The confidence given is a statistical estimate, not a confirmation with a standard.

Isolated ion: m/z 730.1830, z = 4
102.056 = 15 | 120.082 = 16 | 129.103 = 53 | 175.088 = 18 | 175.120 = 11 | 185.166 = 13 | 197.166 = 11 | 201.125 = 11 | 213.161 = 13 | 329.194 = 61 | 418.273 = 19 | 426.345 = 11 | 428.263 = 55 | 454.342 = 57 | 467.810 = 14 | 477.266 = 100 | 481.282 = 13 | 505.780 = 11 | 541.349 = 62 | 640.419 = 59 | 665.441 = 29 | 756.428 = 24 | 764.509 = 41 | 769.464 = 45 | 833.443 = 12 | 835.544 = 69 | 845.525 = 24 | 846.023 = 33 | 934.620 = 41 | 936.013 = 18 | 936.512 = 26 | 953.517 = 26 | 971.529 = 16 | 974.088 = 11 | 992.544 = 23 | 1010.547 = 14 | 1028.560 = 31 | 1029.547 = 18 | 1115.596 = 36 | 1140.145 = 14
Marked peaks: 102.06 imm. E, 175.12 y1, 185.17 internal-VI-28, 201.13 internal-LS, 213.16 internal-VI, 329.19 y3, 418.27 b9^2, 426.35 a4, 428.26 y4, 454.34 b4, 467.81 b10^2, 477.27 y8-18^2, 481.28 internal-PGGVAV, 505.78 y9-18^2, 541.35 y5, 640.42 y6, 665.44 b7, 764.51 b8, 769.46 y7, 835.54 b9, 845.53 b17^2, 846.02 b17^2 isotope, 934.62 b10, 936.01 y17^2, 936.51 y17^2 isotope, 953.52 y8-18, 971.53 y8, 974.09 b20^2, 992.54 y18^2, 1010.55 y9-18, 1028.56 y9, 1115.60 y10
Best match: KVIIPGGVAVLSGKLQELSGW(ox)EVLVGPR, probability 0.90
Modifications: oxidation on W21
Calculated mass: 2916.6801 Da
Matched intensity: 86%
Cleavages seen: 16 of 27
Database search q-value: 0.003
Neutral mass: 2916.703 Da
Order not shown by the fragments: K1-I4, P5-G7, S12-E17, G26-P27

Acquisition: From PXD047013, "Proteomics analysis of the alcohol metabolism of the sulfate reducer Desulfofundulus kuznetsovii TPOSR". Sample from Desulfofundulus sp. TPOSR. Sample details: strain: TPOSR (DSM 110707); genome: GCF_011393055.1; material: cells; treatment: lactate (20 mM) as electron donor; time: mid-exponential phase. Protein digestion was performed with trypsin. Acquisition details: instrument Orbitrap Exploris 480, fragmentation HCD.